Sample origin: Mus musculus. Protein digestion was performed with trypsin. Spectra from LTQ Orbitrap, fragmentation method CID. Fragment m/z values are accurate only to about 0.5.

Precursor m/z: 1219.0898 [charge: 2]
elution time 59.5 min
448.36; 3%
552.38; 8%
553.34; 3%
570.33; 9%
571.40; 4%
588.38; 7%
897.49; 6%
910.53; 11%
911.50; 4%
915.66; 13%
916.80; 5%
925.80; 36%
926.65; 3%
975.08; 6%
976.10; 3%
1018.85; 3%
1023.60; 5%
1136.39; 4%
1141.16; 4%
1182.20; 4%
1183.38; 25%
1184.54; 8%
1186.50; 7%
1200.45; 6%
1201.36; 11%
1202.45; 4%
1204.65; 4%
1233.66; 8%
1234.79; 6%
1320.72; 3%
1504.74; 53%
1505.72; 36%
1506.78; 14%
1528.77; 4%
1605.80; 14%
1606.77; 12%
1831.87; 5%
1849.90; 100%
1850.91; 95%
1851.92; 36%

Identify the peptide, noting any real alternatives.
GVSASSVPFTPSSPLLSC(cam)SQEGSR (prob. 0.99)

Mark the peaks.
y(4) 448.36
y(8) 910.53
y(9) 1023.60
y(11) 1233.66
y(12) 1320.72
y(14) 1504.74
y(15) 1605.80
y(17) 1849.90
y(17)++ 925.80
y(18)++ 975.08
y(22)++ 1141.16
b(7) 588.38
b(13) 1204.65
y(17)-H2O 1831.87
b(7)-H2O 570.33
b(10)-H2O 915.66
b(13)-H2O 1186.50
b(7)-H2O 13C 571.40
y(8) 13C 911.50
b(10)-H2O 13C 916.80
y(11) 13C 1234.79
y(14) 13C 1505.72
y(15) 13C 1606.77
y(17) 13C 1850.91

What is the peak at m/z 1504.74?
The ion y(14) accounts for m/z 1504.74: the last 14 residues (PSSPLLSCSQEGSR), charge 1+.